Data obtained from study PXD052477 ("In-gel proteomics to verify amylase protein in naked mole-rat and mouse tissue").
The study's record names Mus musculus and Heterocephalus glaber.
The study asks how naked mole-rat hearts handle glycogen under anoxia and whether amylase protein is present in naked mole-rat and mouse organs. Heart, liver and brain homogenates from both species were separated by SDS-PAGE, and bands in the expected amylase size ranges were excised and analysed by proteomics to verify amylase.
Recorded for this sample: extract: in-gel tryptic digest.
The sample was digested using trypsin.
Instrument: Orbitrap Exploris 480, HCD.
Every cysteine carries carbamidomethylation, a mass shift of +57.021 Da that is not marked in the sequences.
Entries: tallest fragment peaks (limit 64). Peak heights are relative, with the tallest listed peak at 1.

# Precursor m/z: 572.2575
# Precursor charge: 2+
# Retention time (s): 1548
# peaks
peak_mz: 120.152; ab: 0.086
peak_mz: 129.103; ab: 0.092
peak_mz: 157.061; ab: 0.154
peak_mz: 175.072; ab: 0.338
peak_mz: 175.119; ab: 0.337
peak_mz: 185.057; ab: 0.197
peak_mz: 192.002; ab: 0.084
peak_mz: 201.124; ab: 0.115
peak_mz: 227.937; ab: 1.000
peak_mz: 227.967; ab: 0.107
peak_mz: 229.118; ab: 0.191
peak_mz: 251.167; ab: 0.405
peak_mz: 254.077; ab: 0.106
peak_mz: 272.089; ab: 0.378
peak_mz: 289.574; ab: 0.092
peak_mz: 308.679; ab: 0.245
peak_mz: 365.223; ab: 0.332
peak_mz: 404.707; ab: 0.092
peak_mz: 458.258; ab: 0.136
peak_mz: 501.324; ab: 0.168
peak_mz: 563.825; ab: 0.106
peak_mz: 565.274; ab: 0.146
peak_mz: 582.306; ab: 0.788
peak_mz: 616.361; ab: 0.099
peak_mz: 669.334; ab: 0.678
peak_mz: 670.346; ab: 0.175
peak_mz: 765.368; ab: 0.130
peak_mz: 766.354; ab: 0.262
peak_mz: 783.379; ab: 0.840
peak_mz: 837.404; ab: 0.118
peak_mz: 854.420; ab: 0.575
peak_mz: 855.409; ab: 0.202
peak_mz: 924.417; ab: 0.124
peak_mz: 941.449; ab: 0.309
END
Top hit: DSSANSPYFR
Conf.: secure
Elemental formula: C49H70N14O18
Calculated mass: 1142.4993 Da
Backbone bonds with an ion: 6 of 9
Organism: Heterocephalus glaber
Order not fixed by the main ion series: D1-S2, P7-F9
Fragment annotation: y_1 = 175.119, y_4 = 582.306, y_5 = 669.334, y_6 = 783.379, y_7 = 854.420, y_8 = 941.449, y_4-17 = 565.274, y_6-18 = 765.368, y_6-17 = 766.354, y_8-17 = 924.417, b_2-18 = 185.057, b_3-18 = 272.089, a_2 = 175.072